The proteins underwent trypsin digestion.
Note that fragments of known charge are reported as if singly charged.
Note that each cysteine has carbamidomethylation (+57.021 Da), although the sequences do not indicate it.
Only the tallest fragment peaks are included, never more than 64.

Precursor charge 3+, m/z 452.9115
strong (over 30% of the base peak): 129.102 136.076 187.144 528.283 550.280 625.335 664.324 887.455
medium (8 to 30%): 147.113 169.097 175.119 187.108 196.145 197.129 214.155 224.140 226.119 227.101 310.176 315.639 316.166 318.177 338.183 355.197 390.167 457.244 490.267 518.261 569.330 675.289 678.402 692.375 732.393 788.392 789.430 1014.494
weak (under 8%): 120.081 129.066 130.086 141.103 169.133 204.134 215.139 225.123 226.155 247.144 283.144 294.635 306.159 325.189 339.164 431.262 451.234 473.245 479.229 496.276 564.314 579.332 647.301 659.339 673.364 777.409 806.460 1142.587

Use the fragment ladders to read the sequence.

The precursor's neutral mass is 1355.713 Da, given m/z 452.9115 and charge 3+.

Starting from water plus a proton (19.018), the y series reads from the C-terminus:
y1 147.113: +128.095 = K
y2 310.176: +163.063 = Y
y3 457.244: +147.068 = F
y4 528.283: +71.039 = A
y5 625.335: +97.052 = P
y6 788.392: +163.057 = Y
y8 1014.494: +226.102 = perhaps E + P (order unknown)
y9 1142.587: +128.093 = K
From the end of the y ladder to the whole peptide (MH+): 214.13 = perhaps L/I + T (order unknown)

b series, N-terminal residue first, counted from a proton (1.007):
b2 215.139: +214.132 = perhaps L/I + T (order unknown)
b? 569.330: +354.191 = an unread stretch
b? 732.393: +163.063 = Y

Putting the steps together: <214.132>K<226.102>YPAFYK. This is not a full sequence.

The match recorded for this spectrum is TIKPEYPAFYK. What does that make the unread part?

214.132 Da is TI, whose residues add up to 214.132.
226.102 Da is PE, whose residues add up to 226.095.
Calculated mass 1355.713 Da; observed 1355.713 Da.

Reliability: very high
Ion assignments: 625.335 [y5], 136.076 [imm Y], 187.144 [a2], 129.102 [y1-H2O], 528.283 [y4], 1014.494 [y8], 197.129 [b2-H2O], 310.176 [y2], 457.244 [y3], 316.166 [PAF internal], 569.330 [b5], 518.261 [KPEY internal], 147.113 [y1], 390.167 [PEY internal], 355.197 [KPE internal], 732.393 [b6], 788.392 [y6], 1142.587 [y9], 120.081 [imm F], 479.229 [YPAF internal], 130.086 [y1-NH3], 215.139 [b2]